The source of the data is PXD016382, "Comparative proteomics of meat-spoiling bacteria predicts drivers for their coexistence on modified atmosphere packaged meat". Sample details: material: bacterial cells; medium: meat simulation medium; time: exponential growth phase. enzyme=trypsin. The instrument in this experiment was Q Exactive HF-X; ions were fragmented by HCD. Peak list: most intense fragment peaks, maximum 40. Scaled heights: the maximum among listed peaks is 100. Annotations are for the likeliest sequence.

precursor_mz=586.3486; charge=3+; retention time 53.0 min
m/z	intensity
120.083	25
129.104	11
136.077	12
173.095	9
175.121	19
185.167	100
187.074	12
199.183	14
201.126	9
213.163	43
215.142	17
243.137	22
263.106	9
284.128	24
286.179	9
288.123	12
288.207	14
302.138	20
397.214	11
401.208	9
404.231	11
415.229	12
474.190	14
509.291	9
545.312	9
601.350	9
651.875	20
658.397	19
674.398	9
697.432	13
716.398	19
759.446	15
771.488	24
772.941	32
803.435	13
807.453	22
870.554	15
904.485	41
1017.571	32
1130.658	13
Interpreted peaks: {"175.121": "y1+", "288.207": "y2+", "674.398": "y5+", "803.435": "y6+", "904.485": "y7+", "1017.571": "y8+", "509.291": "y8++", "1130.658": "y9+", "601.350": "y10++", "651.875": "y11++", "716.398": "y12++", "772.941": "y13++", "213.163": "b2+", "185.167": "a2+", "173.095": "internal-TA", "215.142": "internal-LT", "243.137": "internal-IE", "284.128": "internal-ETA-H2O", "286.179": "internal-TAL", "302.138": "internal-ETA"}
First choice: VIIETALLTEEEKIR (confidence 0.99)
Chemical formula: C78H137N19O26
Calculated monoisotopic mass: 1755.9982 Da
Intensity explained: 63%
Backbone bonds with an ion: 11 of 14
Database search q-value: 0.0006
From protein: Deoxyribose-phosphate aldolase (deoC, A0AAW9JNJ1)
Location: 126-140
Observed mass: 1756.024 Da
Residues whose order the peaks leave open: V1-I2, E11-K13